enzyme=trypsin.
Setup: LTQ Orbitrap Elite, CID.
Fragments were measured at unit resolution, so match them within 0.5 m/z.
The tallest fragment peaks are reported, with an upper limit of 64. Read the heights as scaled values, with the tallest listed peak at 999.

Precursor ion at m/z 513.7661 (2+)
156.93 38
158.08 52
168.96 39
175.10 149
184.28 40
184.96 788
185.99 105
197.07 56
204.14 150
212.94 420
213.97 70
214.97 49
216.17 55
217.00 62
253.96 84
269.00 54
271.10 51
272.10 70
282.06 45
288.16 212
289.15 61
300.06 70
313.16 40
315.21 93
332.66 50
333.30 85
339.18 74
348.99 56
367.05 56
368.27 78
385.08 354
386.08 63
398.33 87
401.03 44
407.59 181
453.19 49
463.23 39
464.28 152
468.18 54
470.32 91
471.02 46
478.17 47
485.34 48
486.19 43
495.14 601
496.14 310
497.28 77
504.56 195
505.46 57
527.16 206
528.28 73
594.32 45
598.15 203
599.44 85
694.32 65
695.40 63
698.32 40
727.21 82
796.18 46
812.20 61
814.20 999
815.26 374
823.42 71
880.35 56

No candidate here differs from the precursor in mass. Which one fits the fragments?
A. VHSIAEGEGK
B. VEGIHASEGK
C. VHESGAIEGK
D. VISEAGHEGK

The peptide is VISEAGHEGK (D).

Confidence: very high, 99%
Peak labels:
204.14,y2
333.30,y3
470.32,y4
527.16,y5
598.15,y6
727.21,y7
814.20,y8
407.59,y8²⁺
464.28,y9²⁺
212.94,b2
300.06,b3
694.32,b7
823.42,b8
880.35,b9
315.21,y3-H2O
453.19,y4-NH3
796.18,y8-H2O
282.06,b3-H2O
184.96,a2
272.10,a3
504.56,precursor-H2O²⁺
528.28,y5+i
815.26,y8+i